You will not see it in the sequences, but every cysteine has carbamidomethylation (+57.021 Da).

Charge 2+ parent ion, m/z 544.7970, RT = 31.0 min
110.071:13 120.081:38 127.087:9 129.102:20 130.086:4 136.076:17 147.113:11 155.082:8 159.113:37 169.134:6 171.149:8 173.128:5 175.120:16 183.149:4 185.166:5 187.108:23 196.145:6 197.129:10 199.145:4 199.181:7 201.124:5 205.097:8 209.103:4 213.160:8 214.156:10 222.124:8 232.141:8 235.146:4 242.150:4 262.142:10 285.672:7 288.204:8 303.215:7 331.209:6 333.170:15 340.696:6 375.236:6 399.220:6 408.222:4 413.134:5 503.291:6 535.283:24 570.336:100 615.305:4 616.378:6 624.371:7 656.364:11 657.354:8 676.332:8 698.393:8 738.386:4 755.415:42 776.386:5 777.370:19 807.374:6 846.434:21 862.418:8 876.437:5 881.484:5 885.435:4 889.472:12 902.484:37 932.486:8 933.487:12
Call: SVFGQPAAVGR
Estimated confidence: 0.99
Alternative assignments: none
Modifications: none | Formula: C48H77N15O14 | Theoretical neutral mass: 1087.5774 Da | Precursor mass error: +1.8 ppm | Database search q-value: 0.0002 | From protein: Torsin-4A (Tor4a, Q8BH02)
Annotated peaks: 570.336 (y6); 755.415 (y8); 120.081 (Imm-F); 902.484 (y9); 159.113 (a2); 187.108 (b2); 175.120 (y1); 698.393 (y7); 205.097 (int. FG); 232.141 (y2); 285.672 (y6^2); 331.209 (y3); 242.150 (int. AAV); 738.386 (y8-NH3)

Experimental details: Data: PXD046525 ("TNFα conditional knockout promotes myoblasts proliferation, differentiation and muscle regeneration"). Taxonomy: Mus musculus. Sample conditions: material: primary myoblasts; genotype: floxed control (Tnf flox); time: 2 days differentiation; extract: cytoplasmic protein fraction. The proteins were cleaved with trypsin. Instrument and fragmentation method: Orbitrap Exploris 480, HCD.